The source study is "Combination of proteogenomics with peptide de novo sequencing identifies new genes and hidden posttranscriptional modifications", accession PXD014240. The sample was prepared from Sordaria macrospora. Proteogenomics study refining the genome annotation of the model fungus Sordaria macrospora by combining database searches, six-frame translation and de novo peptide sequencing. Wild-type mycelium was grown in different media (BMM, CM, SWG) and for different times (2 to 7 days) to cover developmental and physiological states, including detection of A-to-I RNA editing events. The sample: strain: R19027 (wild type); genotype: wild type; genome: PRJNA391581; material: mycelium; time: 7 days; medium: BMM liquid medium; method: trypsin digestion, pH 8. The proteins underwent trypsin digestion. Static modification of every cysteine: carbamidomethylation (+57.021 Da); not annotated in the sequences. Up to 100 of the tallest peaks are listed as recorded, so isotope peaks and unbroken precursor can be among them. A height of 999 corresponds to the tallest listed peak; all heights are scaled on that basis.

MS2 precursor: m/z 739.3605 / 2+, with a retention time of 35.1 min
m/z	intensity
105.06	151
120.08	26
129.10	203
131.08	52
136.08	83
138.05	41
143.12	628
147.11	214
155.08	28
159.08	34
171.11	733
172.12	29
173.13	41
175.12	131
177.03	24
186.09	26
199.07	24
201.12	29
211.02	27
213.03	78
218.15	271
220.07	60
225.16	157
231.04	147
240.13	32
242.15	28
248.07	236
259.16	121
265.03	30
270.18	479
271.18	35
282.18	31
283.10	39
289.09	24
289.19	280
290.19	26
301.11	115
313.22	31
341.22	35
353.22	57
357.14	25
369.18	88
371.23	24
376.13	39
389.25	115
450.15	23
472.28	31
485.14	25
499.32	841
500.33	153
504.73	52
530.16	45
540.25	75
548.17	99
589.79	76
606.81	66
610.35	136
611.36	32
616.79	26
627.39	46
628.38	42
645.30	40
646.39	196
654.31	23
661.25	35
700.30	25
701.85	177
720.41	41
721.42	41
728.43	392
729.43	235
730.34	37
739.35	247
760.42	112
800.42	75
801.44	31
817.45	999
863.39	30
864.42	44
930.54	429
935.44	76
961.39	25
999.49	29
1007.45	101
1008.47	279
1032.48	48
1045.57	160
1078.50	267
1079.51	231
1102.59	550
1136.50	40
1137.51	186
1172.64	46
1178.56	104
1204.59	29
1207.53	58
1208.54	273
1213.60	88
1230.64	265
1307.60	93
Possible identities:
1. SCQGDIGNGSITLR (prob. 0.99)
Mods: only the fixed ones; Formula: C58H100N20O23S; Theoretical neutral mass: 1476.6991 Da; Bonds covered: 9 of 13; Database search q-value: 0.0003; Source protein: DNA sliding clamp PCNA (SMACR_04881, A0A8S8ZZH9); Protein positions: 170-183; Species: Sordaria macrospora; Neutral mass: 1476.706 Da; Residues whose order the peaks leave open: S1-C2, G9-I11, T12-L13
Peak labels: 175.12 [y1], 220.07 [a2], 248.07 [b2], 301.11 [internal-QGD], 376.13 [b3], 389.25 [y3], 530.16 [b5-H2O], 548.17 [b5], 606.81 [y12-H2O 2+], 628.38 [y6-H2O], 646.39 [y6], 730.34 [prec-H2O 2+], 739.35 [prec 2+], 760.42 [y7], 800.42 [y8-NH3], 817.45 [y8], 930.54 [y9], 1045.57 [y10], 1102.59 [y11], 1213.60 [y12-NH3], 1230.64 [y12]